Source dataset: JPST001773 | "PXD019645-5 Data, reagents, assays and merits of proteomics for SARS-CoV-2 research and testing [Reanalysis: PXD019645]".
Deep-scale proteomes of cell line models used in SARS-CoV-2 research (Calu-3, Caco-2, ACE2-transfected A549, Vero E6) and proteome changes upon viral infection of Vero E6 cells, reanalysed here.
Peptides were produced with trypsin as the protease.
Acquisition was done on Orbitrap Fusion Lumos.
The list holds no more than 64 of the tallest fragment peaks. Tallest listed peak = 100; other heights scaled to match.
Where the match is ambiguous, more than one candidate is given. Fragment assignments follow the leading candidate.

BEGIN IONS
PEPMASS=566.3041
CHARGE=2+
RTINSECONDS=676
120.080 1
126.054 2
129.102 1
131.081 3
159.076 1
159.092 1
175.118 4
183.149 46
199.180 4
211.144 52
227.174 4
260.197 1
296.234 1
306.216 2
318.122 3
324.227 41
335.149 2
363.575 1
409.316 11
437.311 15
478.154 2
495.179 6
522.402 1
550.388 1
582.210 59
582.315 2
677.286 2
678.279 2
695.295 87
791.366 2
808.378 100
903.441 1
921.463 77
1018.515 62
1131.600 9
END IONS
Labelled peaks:
ion	m/z
y1	175.12
y2	335.15
y3	495.18
y4	582.21
y5	695.30
y6	808.38
y7	921.46
y8	1018.52
b2	211.14
b3	324.23
b4	437.31
y2-NH3	318.12
y3-NH3	478.15
y5-H2O	677.29
b3-H2O	306.22
a2	183.15
a3	296.23
a4	409.32
prec	1131.60
int. LL-CO	199.18
int. LL	227.17
First choice: LPLLLSC(cam)C(cam)R
ID confidence: secure
Mods: carbamidomethylation on C7 and carbamidomethylation on C8 | Calculated mass: 1130.5940 Da | Explained intensity: 96% | Stretches of unproven order: none